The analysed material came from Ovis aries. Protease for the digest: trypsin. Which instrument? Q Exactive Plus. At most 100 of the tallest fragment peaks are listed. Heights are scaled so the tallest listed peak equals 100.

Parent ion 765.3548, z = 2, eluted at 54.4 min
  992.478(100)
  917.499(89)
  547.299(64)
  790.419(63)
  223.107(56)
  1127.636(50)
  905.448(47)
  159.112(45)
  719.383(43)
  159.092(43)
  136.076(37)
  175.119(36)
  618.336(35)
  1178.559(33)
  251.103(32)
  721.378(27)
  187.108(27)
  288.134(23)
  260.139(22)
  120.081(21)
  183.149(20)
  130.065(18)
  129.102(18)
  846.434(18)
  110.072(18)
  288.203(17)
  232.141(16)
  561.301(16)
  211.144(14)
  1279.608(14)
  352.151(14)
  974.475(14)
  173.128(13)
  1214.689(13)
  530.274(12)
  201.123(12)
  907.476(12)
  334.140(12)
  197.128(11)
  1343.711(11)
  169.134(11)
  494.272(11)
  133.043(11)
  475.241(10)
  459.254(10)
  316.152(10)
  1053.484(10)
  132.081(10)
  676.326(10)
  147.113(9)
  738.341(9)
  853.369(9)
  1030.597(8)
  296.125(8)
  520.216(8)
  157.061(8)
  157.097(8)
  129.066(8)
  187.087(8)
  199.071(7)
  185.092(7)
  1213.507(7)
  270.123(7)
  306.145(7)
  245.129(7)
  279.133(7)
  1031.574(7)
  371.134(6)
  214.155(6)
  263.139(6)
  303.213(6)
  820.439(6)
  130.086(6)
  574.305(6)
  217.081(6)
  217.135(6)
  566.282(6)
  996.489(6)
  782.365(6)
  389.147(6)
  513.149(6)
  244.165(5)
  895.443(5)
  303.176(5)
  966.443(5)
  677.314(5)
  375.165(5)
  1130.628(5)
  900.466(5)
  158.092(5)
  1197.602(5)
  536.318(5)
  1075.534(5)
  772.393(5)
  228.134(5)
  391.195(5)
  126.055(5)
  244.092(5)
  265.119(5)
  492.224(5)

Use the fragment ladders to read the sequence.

The precursor is at m/z 765.3548, its charge is 2+, and its neutral mass is 1528.695 Da.

From the C-terminus, the y series, with water plus one proton (19.018) as its origin:
y1 175.119: +156.101 = R
y2 232.141: +57.022 = G
y3 303.176: +71.035 = A
y5 547.299: +244.123 = a gap that fits F + P, or L/I + M (order open)
y6 618.336: +71.037 = A
y7 719.383: +101.047 = T
y8 790.419: +71.036 = A
y9 905.448: +115.029 = D
y10 992.478: +87.030 = S
y11 1178.559: +186.081 = W
y12 1279.608: +101.049 = T
Subtract the last y ion from the whole peptide (MH+): 250.09 = a gap that fits S + Y (order open)

Stepping through the b ions from the N-terminus, beginning from a proton (1.007):
b2 251.103: +250.096 = a gap that fits S + Y (order open)
b3 352.151: +101.048 = T

Putting the steps together: [250.096 Da]TWSDATA[244.123 Da]AGR. This is not a full sequence.

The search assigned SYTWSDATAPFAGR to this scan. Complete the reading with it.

- SY: calculated 250.095, observed 250.096
- PF: calculated 244.121, observed 244.123
Whole peptide: calculated 1528.695 Da, measured 1528.695.

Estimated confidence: firm, 99%
Fragment annotation: 120.081 is immonium F; 129.066 is internal AG; 136.076 is immonium Y; 158.092 is y1-NH3; 159.092 is immonium W; 175.119 is y1; 217.135 is internal PF-CO; 223.107 is a2; 232.141 is y2; 245.129 is internal PF; 251.103 is b2; 260.139 is internal TW-CO; 265.119 is internal YT; 270.123 is internal TW-H2O; 288.134 is internal TW; 303.176 is y3; 334.140 is b3-H2O; 352.151 is b3; 371.134 is internal WSD-H2O; 375.165 is internal TWS; 389.147 is internal WSD; 520.216 is b4-H2O; 530.274 is y5-NH3; 547.299 is y5; 618.336 is y6; 719.383 is y7; 790.419 is y8; 905.448 is y9; 974.475 is y10-H2O; 992.478 is y10; 1178.559 is y11; 1279.608 is y12